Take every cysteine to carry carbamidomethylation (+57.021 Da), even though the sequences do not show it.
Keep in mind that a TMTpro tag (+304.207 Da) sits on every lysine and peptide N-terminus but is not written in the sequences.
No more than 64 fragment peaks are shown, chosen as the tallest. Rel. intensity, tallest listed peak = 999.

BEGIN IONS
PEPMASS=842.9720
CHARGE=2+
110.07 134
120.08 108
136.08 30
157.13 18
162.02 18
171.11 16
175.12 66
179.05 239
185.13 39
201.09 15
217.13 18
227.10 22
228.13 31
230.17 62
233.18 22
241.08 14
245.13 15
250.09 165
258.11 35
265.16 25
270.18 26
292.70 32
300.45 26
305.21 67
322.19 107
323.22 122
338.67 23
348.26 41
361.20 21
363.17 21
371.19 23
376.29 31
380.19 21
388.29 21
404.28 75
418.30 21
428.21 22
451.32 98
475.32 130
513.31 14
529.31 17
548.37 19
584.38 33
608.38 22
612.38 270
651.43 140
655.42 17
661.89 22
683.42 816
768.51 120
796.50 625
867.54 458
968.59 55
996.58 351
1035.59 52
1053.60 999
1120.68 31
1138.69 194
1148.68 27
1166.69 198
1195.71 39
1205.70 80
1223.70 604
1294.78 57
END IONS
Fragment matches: immonium H = 110.07, int AL-CO = 157.13, int GL = 171.11, y1 = 179.05, int AL = 185.13, int AE = 201.09, int GLG = 228.13, y2 = 250.09, int AEG = 258.11, int LGV = 270.18, tag ion = 305.21, int HAL = 322.19, y3 = 363.17, int LAEG = 371.19, a1 = 376.29, b1 = 404.28, b2 = 475.32, a3 = 584.38, b3 = 612.38, a4 = 655.42, b11++ = 661.89, b4 = 683.42, a5 = 768.51, b5 = 796.50, b6 = 867.54, a7 = 968.59, b7 = 996.58, b8-H2O = 1035.59, b8 = 1053.60, a9 = 1138.69, b9-H2O = 1148.68, b9 = 1166.69, a10 = 1195.71, b10-H2O = 1205.70, b10 = 1223.70
Best match: VAHALAEGLGVIAC 0.99
Molecular formula: C68[13C]7H126N18[15N]2O21S; Precursor mass error: -0.5 ppm; Explained intensity: 84%; Protein's organism: Homo sapiens; Neutral mass: 1683.929 Da; Cleavage: one end was not made by the enzyme

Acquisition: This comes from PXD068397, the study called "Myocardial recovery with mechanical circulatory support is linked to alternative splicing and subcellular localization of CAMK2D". The origin of the sample is Homo sapiens. Protease used: trypsin. The data come from Q Exactive HF-X. Fragment peaks have been charge-reduced to 1+ wherever their charge could be determined.